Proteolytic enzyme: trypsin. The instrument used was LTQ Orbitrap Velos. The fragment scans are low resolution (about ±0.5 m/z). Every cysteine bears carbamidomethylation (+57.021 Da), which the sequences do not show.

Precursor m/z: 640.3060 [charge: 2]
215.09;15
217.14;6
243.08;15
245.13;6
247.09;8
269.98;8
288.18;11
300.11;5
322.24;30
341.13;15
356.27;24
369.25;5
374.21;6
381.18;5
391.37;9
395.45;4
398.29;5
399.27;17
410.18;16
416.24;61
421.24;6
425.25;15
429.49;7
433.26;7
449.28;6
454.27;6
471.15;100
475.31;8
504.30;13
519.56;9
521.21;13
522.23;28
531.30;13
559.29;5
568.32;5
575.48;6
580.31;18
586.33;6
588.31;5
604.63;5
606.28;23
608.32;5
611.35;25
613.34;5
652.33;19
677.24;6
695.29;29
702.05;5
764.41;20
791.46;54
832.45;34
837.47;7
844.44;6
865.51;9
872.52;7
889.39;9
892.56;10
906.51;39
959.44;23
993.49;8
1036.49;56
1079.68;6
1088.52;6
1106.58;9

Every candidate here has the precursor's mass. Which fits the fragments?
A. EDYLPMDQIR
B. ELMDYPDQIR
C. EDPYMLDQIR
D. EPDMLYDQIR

B.

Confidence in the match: almost certain, 99%
Ion assignments: 288.18 (y2) | 416.24 (y3) | 531.30 (y4) | 791.46 (y6) | 906.51 (y7) | 519.56 (y8^2) | 243.08 (b2) | 374.21 (b3) | 652.33 (b5) | 398.29 (y3-18) | 399.27 (y3-17) | 611.35 (y5-17) | 889.39 (y7-17) | 356.27 (b3-18) | 471.15 (b4-18) | 1088.52 (b9-17) | 215.09 (a2)